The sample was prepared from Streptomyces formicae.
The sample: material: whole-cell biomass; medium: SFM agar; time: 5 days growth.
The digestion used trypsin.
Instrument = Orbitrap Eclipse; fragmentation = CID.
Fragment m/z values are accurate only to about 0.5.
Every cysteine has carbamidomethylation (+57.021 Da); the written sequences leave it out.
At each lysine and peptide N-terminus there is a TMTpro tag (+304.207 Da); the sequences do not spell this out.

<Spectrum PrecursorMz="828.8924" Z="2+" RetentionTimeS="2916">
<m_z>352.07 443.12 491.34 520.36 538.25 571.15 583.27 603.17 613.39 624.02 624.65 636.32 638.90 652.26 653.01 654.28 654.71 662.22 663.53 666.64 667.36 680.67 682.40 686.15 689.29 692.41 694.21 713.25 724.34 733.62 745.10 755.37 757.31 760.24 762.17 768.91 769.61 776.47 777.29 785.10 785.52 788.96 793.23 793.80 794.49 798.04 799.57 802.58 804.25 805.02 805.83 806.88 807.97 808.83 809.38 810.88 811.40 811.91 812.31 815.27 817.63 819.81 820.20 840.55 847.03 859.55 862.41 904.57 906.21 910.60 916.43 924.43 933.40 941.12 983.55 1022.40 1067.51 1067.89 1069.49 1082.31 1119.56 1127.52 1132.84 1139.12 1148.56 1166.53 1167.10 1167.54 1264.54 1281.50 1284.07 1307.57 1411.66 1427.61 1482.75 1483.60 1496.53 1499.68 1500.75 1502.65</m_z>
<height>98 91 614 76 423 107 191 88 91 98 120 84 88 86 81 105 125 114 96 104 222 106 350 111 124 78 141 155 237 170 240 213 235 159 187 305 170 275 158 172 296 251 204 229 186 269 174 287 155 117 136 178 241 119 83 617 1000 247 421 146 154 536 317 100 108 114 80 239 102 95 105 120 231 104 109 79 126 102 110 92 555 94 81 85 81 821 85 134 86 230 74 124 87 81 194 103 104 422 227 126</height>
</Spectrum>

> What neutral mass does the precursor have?
1655.770 Da, i.e. (m/z − 1.00728) × 2.

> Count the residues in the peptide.
Length: 13 residues.

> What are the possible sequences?
ADGNAAEADTFDR, probability 0.99

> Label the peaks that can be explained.
538.25	y4
724.34	y6
924.43	y8
1166.53	y11
1281.50	y12
491.34	b2
662.22	b4
933.40	b7
1119.56	b9
1482.75	b12
636.32	y5-NH3
1148.56	y11-H2O
1264.54	y12-NH3
916.43	b7-NH3
819.81	parent-H2O^2
1483.60	b12+i